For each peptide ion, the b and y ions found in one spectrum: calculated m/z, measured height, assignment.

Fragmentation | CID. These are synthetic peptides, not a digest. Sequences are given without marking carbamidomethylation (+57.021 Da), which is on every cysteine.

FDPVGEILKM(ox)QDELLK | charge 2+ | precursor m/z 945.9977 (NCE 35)
• 502.324 10 <y4>
• 617.350 2 <y5>
• 645.288 4 <b6>
• 695.340 2 <b12^2>
• 716.889 6 <y12^2>
• 745.409 4 <y6>
• 758.372 6 <b7>
• 759.861 4 <b13^2>
• 814.950 100 <y14^2>
• 816.403 63 <b14^2>
• 871.456 8 <b8>
• 872.945 8 <b15^2>
• 892.444 14 <y7>
• 1020.539 6 <y8>
• 1133.623 8 <y9>
• 1246.708 4 <y10>
• 1389.672 8 <b12>
• 1432.772 4 <y12>
• 1631.799 4 <b14>

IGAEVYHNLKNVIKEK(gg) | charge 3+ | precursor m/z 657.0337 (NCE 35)
• 242.150 6 <b3>
• 259.650 2 <y3^2>
• 261.156 7 <y1>
• 365.727 1 <y5^2>
• 371.193 8 <b4>
• 385.695 5 <b7^2>
• 390.198 3 <y2>
• 422.748 3 <y6^2>
• 442.717 6 <b8^2>
• 470.261 9 <b5>
• 486.795 13 <y7^2>
• 499.259 2 <b9^2>
• 518.293 16 <y3>
• 543.338 15 <y8^2>
• 563.306 16 <b10^2>
• 600.359 68 <y9^2>
• 620.328 22 <b11^2>
• 631.377 37 <y4>
• 633.324 9 <b6>
• 668.888 28 <y10^2>
• 669.862 12 <b12^2>
• 726.404 10 <b13^2>
• 730.446 23 <y5>
• 750.420 100 <y11^2>
• 770.383 12 <b7>
• 790.451 8 <b14^2>
• 799.954 42 <y12^2>
• 844.489 44 <y6>
• 854.973 10 <b15^2>
• 864.476 52 <y13^2>
• 884.426 12 <b8>
• 899.994 41 <y14^2>
• 928.505 78 <y15^2>
• 972.584 7 <y7>
• 997.510 15 <b9>
• 1085.668 2 <y8>
• 1125.605 3 <b10>
• 1199.711 3 <y9>

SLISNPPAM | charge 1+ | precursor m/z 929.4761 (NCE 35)
• 318.148 5 <y3>
• 415.201 100 <y4>
• 529.244 7 <y5>
• 612.335 4 <b6>
• 616.276 8 <y6>
• 729.360 3 <y7>
• 780.425 14 <b8>

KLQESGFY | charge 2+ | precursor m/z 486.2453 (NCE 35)
• 182.081 42 <y1>
• 242.186 3 <b2>
• 329.150 8 <y2>
• 370.245 17 <b3>
• 386.171 6 <y3>
• 395.708 3 <b7^2>
• 473.203 13 <y4>
• 499.287 13 <b4>
• 586.320 8 <b5>
• 602.246 19 <y5>
• 643.341 10 <b6>
• 730.304 5 <y6>
• 790.409 100 <b7>